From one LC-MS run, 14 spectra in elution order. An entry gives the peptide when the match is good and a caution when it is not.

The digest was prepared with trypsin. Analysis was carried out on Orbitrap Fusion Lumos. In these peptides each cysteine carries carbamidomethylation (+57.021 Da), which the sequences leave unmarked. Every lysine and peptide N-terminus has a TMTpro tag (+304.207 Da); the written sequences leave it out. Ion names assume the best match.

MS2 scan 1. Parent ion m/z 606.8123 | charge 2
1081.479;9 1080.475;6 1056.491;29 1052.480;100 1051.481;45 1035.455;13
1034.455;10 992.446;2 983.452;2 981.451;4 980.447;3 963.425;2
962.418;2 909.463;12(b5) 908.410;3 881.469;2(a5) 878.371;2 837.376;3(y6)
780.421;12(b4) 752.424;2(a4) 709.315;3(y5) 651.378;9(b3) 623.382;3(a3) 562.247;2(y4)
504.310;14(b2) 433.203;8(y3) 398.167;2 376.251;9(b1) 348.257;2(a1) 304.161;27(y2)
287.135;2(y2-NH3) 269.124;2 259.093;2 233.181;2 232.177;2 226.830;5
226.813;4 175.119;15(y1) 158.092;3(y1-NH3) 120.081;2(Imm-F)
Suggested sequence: AQFEEER
Assignment confidence: 99%
Competing matches: none found

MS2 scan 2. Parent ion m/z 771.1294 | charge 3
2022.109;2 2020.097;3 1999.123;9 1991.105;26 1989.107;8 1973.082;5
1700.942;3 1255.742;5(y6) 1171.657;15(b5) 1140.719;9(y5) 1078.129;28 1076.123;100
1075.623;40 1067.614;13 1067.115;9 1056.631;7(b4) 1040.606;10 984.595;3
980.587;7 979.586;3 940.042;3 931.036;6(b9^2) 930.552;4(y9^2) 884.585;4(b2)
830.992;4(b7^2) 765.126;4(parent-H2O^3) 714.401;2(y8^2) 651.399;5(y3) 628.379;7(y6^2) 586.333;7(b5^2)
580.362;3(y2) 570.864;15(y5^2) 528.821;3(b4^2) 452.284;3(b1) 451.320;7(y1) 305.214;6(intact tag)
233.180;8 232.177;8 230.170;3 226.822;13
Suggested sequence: FKGDDGKAEK
Assignment confidence: 99%
Competing matches: none found

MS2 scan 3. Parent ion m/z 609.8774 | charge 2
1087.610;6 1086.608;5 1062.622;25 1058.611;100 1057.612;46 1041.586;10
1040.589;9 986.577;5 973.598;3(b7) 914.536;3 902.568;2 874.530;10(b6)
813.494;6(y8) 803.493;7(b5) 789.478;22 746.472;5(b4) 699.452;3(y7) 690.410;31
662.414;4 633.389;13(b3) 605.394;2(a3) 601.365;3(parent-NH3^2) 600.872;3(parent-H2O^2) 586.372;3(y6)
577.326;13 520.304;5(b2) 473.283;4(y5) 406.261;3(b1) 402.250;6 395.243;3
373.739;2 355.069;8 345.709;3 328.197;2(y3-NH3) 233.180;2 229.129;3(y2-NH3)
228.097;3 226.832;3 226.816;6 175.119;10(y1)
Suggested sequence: TNLIGAVAR
Assignment confidence: 99%
Competing matches: none found

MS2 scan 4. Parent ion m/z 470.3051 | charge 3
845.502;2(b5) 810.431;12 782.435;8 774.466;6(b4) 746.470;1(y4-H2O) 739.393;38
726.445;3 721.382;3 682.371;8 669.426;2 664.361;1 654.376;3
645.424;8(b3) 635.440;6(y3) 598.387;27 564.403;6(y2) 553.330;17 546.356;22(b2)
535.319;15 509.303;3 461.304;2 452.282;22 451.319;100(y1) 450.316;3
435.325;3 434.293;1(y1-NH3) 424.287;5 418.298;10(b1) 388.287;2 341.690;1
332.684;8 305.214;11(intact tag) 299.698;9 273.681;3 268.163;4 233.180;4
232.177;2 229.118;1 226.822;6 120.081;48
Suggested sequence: LQVEAIK
Assignment confidence: 99%
Competing matches: none found
Likely interfering peptide: FTEGAFK, 3+, precursor 469.94. Ions: 553.330 (b2); 598.387 (y2); 669.426 (y3); 682.371 (b3); 726.445 (y4); 739.393 (b4); 810.431 (b5)

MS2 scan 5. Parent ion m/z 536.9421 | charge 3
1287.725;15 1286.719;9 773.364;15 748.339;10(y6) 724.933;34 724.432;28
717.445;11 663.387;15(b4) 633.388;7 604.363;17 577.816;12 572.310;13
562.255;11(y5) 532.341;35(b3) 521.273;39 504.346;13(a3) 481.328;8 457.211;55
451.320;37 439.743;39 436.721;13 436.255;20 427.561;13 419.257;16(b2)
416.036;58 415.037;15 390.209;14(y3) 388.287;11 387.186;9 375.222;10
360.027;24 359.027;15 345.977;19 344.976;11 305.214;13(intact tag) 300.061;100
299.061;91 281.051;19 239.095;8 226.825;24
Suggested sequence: GGLMPTWGDSQR
Assignment confidence: 90%
Competing matches: none found

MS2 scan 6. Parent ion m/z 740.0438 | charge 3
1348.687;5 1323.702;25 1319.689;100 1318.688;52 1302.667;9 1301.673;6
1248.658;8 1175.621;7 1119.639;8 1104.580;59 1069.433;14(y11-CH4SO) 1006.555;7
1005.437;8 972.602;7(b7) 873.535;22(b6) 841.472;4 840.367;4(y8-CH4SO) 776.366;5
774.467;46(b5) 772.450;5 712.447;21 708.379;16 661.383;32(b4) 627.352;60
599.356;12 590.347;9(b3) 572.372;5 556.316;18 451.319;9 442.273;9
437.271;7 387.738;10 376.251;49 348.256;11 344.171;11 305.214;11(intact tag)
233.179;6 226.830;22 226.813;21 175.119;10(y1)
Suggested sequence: GIDALVVIGGDGSYM(ox)GAM(ox)R
Assignment confidence: 90%
Competing matches: none found
Likely interfering peptide: APVAESFIWR, 2+, precursor 740.42. Ions: 572.372 (b3); 708.379 (y5); 772.450 (b5); 1006.555 (b7); 1104.580 (y9); 1119.639 (b8)

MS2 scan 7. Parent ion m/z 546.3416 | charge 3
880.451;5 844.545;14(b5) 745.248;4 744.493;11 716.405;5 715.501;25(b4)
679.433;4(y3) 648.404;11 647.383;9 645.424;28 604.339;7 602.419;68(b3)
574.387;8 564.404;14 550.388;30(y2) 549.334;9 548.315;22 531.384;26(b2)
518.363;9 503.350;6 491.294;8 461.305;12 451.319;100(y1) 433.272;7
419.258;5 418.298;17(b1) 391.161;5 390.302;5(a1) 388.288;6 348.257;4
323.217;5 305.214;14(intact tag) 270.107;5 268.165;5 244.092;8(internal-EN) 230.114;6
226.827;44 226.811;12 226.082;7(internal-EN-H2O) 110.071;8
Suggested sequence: LLALENEVK
Assignment confidence: 99%
Competing matches: none found

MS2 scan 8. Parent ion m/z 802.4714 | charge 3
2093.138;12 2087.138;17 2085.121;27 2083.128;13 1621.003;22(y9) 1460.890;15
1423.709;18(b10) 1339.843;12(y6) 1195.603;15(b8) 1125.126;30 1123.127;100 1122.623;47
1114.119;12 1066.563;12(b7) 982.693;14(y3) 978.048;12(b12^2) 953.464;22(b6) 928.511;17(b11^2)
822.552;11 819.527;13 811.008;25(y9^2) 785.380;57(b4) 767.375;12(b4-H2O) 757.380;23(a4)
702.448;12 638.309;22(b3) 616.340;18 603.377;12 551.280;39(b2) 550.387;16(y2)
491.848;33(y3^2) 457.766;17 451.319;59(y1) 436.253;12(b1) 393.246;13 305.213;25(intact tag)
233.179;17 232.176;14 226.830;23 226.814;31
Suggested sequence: MDSFPAIEIDKVK
Assignment confidence: 99%
Competing matches: none found

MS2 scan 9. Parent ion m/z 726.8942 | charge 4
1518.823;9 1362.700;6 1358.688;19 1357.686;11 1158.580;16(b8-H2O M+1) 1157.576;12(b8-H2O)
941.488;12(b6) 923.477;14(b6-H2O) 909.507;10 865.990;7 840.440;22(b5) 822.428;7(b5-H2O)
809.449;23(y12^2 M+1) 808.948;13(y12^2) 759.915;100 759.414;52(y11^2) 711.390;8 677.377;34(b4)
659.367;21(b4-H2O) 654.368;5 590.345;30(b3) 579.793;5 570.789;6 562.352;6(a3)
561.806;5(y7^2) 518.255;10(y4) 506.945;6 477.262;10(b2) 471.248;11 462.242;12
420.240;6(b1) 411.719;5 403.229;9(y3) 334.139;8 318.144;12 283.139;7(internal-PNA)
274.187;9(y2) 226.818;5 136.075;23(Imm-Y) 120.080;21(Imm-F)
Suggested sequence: DGISYTFSIVPNALGKDDEVR
Assignment confidence: 99%
Competing matches: none found

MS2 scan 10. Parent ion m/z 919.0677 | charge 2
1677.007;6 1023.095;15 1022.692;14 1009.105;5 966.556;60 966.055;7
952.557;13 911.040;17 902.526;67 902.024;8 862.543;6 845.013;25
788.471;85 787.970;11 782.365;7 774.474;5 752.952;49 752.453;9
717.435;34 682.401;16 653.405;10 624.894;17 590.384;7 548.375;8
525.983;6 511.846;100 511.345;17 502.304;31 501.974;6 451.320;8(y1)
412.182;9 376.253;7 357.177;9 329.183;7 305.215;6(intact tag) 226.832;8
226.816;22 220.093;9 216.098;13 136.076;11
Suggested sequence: LENVEIGTILK
Assignment confidence: 60%
Competing matches: QWLNRLLASK, 5%
The fragments do not clearly separate these candidates.

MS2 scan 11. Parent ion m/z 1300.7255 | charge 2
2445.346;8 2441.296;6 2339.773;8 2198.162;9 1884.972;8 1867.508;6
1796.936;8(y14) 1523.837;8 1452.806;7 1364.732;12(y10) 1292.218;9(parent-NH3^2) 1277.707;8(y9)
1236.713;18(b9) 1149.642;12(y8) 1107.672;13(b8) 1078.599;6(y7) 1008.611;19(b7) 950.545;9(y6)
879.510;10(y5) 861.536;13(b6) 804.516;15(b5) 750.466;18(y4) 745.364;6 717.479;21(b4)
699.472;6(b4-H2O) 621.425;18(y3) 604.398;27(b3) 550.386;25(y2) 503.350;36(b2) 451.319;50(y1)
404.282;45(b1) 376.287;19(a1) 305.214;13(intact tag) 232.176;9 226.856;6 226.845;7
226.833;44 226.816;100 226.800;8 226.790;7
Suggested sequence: VVTLSGFVESQAQAEEAVK
Assignment confidence: 99%
Competing matches: none found

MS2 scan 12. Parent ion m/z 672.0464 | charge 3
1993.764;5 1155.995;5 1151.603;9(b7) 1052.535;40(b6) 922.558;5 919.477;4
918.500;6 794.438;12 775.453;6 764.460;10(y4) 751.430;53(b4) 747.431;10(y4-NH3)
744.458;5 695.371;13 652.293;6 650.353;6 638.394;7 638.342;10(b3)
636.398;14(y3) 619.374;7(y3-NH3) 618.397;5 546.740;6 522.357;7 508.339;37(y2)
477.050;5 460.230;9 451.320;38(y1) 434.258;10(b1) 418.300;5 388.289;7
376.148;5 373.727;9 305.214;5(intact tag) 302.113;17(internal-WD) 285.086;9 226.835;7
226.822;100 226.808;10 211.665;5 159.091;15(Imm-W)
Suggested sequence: EFGLWDVVQQGK
Assignment confidence: 99%
Competing matches: none found

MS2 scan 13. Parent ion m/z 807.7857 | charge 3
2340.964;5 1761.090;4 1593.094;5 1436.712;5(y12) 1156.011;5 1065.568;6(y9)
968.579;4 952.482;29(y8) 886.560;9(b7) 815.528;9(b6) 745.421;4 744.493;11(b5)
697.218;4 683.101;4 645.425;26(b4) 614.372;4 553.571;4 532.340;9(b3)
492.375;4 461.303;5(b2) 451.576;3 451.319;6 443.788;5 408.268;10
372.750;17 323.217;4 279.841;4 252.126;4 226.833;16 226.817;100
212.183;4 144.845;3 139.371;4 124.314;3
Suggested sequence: GVAIVAAVNQELPVFEYAAR
Assignment confidence: 90%
Competing matches: none found

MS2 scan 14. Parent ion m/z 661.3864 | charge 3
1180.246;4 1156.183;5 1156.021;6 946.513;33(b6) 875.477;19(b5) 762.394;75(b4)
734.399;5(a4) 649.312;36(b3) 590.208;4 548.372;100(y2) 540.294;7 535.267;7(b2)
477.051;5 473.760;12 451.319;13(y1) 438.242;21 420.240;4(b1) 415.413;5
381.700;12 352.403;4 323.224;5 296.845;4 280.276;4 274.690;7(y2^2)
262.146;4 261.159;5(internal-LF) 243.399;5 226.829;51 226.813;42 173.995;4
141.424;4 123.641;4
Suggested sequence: DDNLLALFDIPK
Assignment confidence: 99%
Competing matches: none found